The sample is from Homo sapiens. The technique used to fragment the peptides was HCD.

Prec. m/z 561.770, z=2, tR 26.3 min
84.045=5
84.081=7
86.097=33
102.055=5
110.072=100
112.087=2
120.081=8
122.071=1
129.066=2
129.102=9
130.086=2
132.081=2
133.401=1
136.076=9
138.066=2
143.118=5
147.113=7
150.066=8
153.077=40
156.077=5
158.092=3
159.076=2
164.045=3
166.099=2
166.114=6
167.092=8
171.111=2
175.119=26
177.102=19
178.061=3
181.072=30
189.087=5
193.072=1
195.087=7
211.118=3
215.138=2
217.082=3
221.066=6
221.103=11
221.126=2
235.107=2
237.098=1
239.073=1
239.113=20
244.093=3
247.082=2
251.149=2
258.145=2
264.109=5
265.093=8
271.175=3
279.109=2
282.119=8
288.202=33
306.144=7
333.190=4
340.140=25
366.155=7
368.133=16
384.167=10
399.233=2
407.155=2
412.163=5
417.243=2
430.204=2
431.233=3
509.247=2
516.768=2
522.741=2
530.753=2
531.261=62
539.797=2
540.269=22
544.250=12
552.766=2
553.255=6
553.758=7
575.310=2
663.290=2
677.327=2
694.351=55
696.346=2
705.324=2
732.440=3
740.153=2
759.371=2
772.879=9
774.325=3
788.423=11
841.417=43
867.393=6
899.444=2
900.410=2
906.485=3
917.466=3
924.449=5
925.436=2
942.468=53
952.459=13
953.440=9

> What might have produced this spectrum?
(+43.01)-HTFYNELR (confidence 99%)

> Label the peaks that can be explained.
110.072,imm(H)
694.351,y5
942.468,y7
841.417,y6
153.077,a1
288.202,y2
86.097,imm(L/I)
181.072,b1
175.119,y1
136.076,imm(Y)
120.081,imm(F)
282.119,b2
553.758,parent-17^2 isotope
553.255,parent-17^2
84.045,imm(E-18)
924.449,y7-18
102.055,imm(E)
264.109,b2-18
271.175,y2-17
244.093,int(NE)
158.092,y1-17
552.766,parent-18^2
925.436,y7-17
417.243,y3
677.327,y5-17
407.155,int(YNE)
112.087,imm(R-17)
399.233,y3-18

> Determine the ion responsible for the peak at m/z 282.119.
At m/z 282.119 the ion is b2, which denotes the first 2 residues (HT), charge 1+.

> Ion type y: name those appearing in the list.
y1, y2, y3, y5, y6 and y7.

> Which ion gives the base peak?
The peak at m/z 110.072 is assigned to imm(H), which represents the immonium ion of histidine.